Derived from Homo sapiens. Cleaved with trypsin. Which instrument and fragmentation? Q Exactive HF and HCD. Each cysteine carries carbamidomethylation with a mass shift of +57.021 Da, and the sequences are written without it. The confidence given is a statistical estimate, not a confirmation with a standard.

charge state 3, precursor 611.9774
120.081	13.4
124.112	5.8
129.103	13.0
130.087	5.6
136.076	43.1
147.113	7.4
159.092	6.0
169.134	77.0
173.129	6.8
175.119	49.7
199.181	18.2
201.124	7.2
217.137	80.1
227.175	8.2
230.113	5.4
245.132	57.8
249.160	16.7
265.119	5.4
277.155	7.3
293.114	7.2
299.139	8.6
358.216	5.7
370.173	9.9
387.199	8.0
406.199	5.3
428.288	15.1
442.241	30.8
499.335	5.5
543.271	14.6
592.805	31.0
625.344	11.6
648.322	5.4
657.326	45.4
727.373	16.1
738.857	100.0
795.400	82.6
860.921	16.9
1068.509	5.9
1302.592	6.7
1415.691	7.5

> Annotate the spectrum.
136.076 imm. Y
175.119 y1
217.137 a2
245.132 b2
249.160 internal-IY-CO
265.119 internal-YE-CO
277.155 internal-IY
293.114 internal-YE
358.216 b3
370.173 y3-NH3
387.199 y3
406.199 internal-IYE
442.241 y8++
543.271 y10++
592.805 y11++
648.322 y12-H2O++
657.326 y12++
727.373 y7
738.857 y13++
795.400 y14++
860.921 y15++
1068.509 y10-NH3

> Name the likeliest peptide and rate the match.
LMIYEVSN[+0.9840]RPSGVPDR
Confidence: very strong, 98%
Alternative assignments: none close

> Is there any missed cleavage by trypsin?
No missed cleavages.